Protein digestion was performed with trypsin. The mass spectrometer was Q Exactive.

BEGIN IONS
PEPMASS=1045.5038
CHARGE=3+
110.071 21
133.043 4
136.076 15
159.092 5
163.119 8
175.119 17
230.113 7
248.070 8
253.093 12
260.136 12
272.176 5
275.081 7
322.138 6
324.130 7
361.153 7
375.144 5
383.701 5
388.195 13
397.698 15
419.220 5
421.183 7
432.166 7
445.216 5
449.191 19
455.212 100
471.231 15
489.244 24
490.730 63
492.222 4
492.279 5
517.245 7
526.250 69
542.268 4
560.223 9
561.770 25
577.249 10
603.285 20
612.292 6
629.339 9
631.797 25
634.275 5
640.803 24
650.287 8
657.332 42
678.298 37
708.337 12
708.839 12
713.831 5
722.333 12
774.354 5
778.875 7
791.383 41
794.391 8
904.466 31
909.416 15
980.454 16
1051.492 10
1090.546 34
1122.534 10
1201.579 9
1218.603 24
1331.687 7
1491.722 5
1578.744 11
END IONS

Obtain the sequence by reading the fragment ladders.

The precursor at m/z 1045.5038 with charge 3+ has a neutral mass of 3133.490 Da.

From a start of water plus a proton (19.018), the y ions read from the C-terminal end:
y1 175.119: +156.101 = R
y 449.191: +274.072 = tentatively C(+57.02) + N, order unknown
y 577.249: +128.058 = Q
y 678.298: +101.049 = T
y 791.383: +113.085 = L/I
y 904.466: +113.083 = L/I
y 1090.546: +186.080 = W
y 1218.603: +128.057 = Q
y 1331.687: +113.084 = L/I
y 1491.722: +160.035 = C(+57.02)
y 1578.744: +87.022 = S
The gap from the last y ion to the whole peptide (MH+) is 1555.75, which corresponds to a gap of unknown composition

b ions in order from the N-terminus, measured from a proton (1.007):
b1 260.136: +259.129 = a gap consistent with D, after taking off the terminal +144.10
b 388.195: +128.059 = tentatively Q, or A + G, order unknown
b 489.244: +101.049 = T
b 657.332: +168.088 = tentatively A + P, order unknown
b 794.391: +137.059 = H
b 909.416: +115.025 = D
b 980.454: +71.038 = A
b 1051.492: +71.038 = A
b 1122.534: +71.042 = A

b 1122.534 plus y 1578.744 differs from the neutral mass plus two protons by 434.23 = a gap of unknown composition

So far the sequence reads {259.129}{128.059}T{168.088}HDAAA{434.23}SC[+57.0215]LQWLLTQ{274.072}R, with masses in place of the unread parts. Mass does not tell L from I, so L stands for either.

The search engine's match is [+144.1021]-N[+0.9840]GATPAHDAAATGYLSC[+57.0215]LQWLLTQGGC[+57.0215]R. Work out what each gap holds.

- [+144.1021]-N[+0.9840]: calculated 259.129, observed 259.129
- GA: calculated 128.059, observed 128.059
- PA: calculated 168.090, observed 168.088
- TGYL: calculated 434.217, observed 434.23
- GGC[+57.0215]: calculated 274.074, observed 274.072
The whole peptide comes to 3133.483 Da, against 3133.490 measured.

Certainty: 0.99
Identified fragments: 175.119 y1 +R; 449.191 y4 +GGC[+57.0215]; 577.249 y5 +Q; 678.298 y6 +T; 791.383 y7 +L; 904.466 y8 +L; 1090.546 y9 +W; 1218.603 y10 +Q; 1331.687 y11 +L; 1491.722 y12 +C[+57.0215]; 1578.744 y13 +S; 260.136 b1 +[+144.1021]-N[+0.9840]; 388.195 b3 +GA; 489.244 b4 +T; 657.332 b6 +PA; 794.391 b7 +H; 397.698 b7++; 909.416 b8 +D; 455.212 b8++; 980.454 b9 +A; 490.730 b9++; 1051.492 b10 +A; 526.250 b10++; 1122.534 b11 +A; 561.770 b11++; 612.292 b12++ +T; 640.803 b13++ +G; 722.333 b14++ +Y; 778.875 b15++ +L; 375.144 y3-NH3; 432.166 y4-NH3; 560.223 y5-NH3; 774.354 y7-NH3; 1201.579 y10-NH3; 471.231 b4-H2O; 517.245 b10-H2O++; 603.285 b12-H2O++; 631.797 b13-H2O++; 629.339 a6; 230.113 internal TQ; 248.070 internal SC[+57.0215]; 253.093 internal HD; 275.081 internal GGC[+57.0215]; 322.138 internal TGY; 324.130 internal AHD; 361.153 internal LSC[+57.0215]; 421.183 internal PAHD; 492.222 internal PAHDA; 110.071 immonium H; 133.043 immonium C(cam); 136.076 immonium Y; 159.092 immonium W